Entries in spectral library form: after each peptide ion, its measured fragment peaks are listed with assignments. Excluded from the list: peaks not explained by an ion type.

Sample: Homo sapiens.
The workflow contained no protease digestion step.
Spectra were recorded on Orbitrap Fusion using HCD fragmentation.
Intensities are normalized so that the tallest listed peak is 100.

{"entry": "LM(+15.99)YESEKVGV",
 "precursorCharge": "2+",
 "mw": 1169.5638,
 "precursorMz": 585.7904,
 "ms2": [[910.459, 100, "y8"], [261.128, 53, "b2"], [86.096, 49, "imm. L/I"], [136.076, 49, "imm. Y"], [618.350, 29, "y6"], [84.081, 29, "imm. K-NH3"], [197.129, 23, "b2-CH4SO"], [553.794, 19, "precursor-CH4SO 2+"], [747.393, 18, "y7"], [175.108, 16, "y2"], [996.479, 15, "b8"], [444.247, 14, "int SEKV"], [402.273, 11, "y4"], [424.193, 10, "b3"], [553.234, 10, "b4"], [345.178, 10, "int SEK"], [529.249, 9, "y9 2+"], [498.741, 8, "b8 2+"], [509.191, 8, "int YESE"], [769.312, 7, "b6"], [527.253, 7, "b9 2+"], [1057.495, 7, "y9"], [729.383, 6, "y7-H2O"], [118.086, 6, "y1"], [497.252, 6, "y9-CH4SO 2+"], [380.146, 6, "int YES"], [897.406, 6, "b7"]]}
Assignment confidence: 99%